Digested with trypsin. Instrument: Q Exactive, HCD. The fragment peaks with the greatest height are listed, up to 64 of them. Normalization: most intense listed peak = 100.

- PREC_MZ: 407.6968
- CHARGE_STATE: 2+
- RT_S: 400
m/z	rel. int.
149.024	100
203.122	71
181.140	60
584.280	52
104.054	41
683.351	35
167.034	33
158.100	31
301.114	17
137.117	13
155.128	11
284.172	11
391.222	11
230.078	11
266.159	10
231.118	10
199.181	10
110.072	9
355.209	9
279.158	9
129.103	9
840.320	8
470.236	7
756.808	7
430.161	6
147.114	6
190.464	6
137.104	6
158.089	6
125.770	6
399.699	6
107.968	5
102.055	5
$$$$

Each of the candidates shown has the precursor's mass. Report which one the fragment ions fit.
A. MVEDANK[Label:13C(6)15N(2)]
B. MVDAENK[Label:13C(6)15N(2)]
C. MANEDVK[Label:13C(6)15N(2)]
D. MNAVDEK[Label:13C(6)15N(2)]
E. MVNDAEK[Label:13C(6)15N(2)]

The answer is MVNDAEK[Label:13C(6)15N(2)], option E. Matched ions (b and y): 4 for A, 4 for B, 2 for C, 3 for D and 7 for E.

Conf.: 0.99
Identified fragments:
| m/z | ion |
|---|---|
| 102.06 | imm E |
| 104.05 | imm M |
| 137.12 | y1-H2O |
| 155.13 | y1 |
| 203.12 | a2 |
| 230.08 | int(ND) |
| 231.12 | b2 |
| 266.16 | y2-H2O |
| 284.17 | y2 |
| 301.11 | int(NDA) |
| 355.21 | y3 |
| 430.16 | int(NDAE) |
| 470.24 | y4 |
| 584.28 | y5 |
| 683.35 | y6 |